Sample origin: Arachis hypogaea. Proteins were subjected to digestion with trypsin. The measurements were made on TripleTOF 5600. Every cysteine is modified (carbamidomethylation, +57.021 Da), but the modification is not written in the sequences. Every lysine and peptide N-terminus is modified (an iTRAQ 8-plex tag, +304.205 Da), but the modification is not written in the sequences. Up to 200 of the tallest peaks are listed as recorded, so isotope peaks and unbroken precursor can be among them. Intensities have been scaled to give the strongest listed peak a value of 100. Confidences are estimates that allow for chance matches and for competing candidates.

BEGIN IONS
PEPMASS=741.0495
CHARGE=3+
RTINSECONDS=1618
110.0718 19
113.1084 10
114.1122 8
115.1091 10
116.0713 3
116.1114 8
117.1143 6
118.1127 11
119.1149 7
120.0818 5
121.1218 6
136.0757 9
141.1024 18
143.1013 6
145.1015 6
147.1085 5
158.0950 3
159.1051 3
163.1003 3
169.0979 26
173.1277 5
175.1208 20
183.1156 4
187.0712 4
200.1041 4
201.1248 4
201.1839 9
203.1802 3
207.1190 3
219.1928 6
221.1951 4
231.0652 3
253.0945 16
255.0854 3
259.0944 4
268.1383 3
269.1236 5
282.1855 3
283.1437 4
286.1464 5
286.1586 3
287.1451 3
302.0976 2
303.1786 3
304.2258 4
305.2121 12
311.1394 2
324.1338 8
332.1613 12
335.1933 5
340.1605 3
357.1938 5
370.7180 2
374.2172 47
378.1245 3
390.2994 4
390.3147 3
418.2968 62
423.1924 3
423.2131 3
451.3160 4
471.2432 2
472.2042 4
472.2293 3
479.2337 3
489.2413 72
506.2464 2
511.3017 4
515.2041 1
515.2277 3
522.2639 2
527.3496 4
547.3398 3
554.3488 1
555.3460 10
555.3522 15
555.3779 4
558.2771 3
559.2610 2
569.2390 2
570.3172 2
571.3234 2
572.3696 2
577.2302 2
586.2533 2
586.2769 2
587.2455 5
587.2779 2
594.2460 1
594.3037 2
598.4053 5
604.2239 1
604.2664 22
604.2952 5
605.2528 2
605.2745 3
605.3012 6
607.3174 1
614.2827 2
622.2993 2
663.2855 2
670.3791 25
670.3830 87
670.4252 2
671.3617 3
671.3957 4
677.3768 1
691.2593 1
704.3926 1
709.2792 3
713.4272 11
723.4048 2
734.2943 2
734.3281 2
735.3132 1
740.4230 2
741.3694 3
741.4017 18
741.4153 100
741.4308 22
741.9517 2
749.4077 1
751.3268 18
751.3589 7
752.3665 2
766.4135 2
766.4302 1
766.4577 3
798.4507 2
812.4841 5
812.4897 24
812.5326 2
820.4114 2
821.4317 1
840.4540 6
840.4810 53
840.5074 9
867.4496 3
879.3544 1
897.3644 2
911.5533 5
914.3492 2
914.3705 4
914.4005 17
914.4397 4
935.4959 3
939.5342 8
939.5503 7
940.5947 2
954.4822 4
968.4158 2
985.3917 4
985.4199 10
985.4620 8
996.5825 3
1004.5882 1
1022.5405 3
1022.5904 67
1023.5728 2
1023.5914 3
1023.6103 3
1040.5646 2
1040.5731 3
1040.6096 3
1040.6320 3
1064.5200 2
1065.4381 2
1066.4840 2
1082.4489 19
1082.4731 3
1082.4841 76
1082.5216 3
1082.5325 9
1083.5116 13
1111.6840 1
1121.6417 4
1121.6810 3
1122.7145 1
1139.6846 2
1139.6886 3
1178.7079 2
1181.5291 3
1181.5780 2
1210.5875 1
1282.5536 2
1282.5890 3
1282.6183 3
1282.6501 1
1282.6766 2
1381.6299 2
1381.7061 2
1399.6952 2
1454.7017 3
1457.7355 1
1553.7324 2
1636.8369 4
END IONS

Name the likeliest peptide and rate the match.
IHDAVVTVPAYFN(deam)DAQR
Estimated confidence: 0.99
Other candidates: none

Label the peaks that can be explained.
H immonium	110.07
reporter	113.11
reporter	114.11
reporter	115.11
reporter	116.11
reporter	117.11
reporter	118.11
reporter	119.11
reporter	121.12
Y immonium	136.08
PA-CO internal	141.10
y1-NH3	158.10
PA internal	169.10
VT-CO internal	173.13
y1	175.12
DA internal	187.07
AQ internal	200.10
VT internal	201.12
HD internal	253.09
YF-CO internal	283.14
y2-NH3	286.15
N(deam)DA internal	302.10
y2	303.18
intact tag	305.21
YF internal	311.14
PAY internal	332.16
y3-NH3	357.19
y3	374.22
a1	390.30
b1	418.30
y4	489.24
b2	555.35
y5-H2O	586.25
y5-NH3	587.25
y5	604.27
y5 13C	605.27
b3	670.38
PAYFN(deam)D internal	709.28
b4-H2O	723.40
y6	751.33
a5	812.49
b5	840.48
y7-NH3	897.36
y7	914.40
b6	939.55
y8-NH3	968.42
y8	985.42
b7-H2O	1022.59
b7-H2O 13C	1023.59
b7	1040.61
y9	1082.48
a8	1111.68
b8-H2O	1121.64
b8	1139.68
y10	1181.58
y11	1282.62

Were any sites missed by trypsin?
No missed cleavages.

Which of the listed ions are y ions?
y1, y2, y3, y4, y5, y6, y7, y8, y9, y10 and y11.